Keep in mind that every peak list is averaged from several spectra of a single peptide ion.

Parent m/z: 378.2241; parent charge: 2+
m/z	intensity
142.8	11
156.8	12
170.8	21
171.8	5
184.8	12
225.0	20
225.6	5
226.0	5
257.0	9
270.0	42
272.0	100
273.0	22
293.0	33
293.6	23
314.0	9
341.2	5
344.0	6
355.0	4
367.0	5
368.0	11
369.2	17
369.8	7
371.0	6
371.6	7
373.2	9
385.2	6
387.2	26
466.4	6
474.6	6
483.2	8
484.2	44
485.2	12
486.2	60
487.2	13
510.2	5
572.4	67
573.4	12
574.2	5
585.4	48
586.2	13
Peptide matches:
1. GLVVDPR, 95%
PTMs: none
Matched intensity: 54%
Labelled peaks: b_2 = 170.8 | b_3 = 270.0 | y_2 = 272.0 | y_5^2 = 293.0 | y_3 = 387.2 | b_5 = 484.2 | b_5 iso1 = 485.2 | y_4 = 486.2 | y_4 iso1 = 487.2 | y_5 = 585.4

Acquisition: Taxonomy: Danio rerio. Fragmented using CID. The fragment scans are low resolution (about ±0.5 m/z).